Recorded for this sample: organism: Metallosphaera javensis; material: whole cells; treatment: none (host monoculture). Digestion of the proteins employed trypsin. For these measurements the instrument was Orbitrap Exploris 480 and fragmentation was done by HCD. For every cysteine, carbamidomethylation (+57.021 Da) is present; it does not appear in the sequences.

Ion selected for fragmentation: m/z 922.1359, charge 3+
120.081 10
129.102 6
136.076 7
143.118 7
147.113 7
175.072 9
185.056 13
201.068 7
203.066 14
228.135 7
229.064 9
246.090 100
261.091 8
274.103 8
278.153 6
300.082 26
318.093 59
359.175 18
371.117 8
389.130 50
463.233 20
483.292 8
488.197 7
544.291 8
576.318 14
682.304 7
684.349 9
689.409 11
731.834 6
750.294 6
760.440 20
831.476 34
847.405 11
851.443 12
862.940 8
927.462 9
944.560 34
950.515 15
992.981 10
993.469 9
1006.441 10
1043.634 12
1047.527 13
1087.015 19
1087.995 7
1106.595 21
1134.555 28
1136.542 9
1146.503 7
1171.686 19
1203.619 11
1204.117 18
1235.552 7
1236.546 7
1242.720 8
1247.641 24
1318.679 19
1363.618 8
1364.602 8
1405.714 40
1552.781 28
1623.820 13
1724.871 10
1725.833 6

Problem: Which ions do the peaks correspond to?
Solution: [(147.113, "y1"), (278.153, "y2"), (463.233, "y4"), (576.318, "y5"), (760.440, "y7"), (831.476, "y8"), (944.560, "y9"), (1043.634, "y10"), (1171.686, "y12"), (1242.720, "y13"), (1203.619, "y23^2"), (246.090, "b2"), (359.175, "b3"), (993.469, "b8"), (1236.546, "b10"), (1364.602, "b11"), (129.102, "y1-18"), (229.064, "b2-17"), (228.135, "internal GAV"), (1204.117, "y23^2 isotope")]

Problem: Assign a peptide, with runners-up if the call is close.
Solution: MNIPVWHDDQQGTAGAVLAALINAMK, very high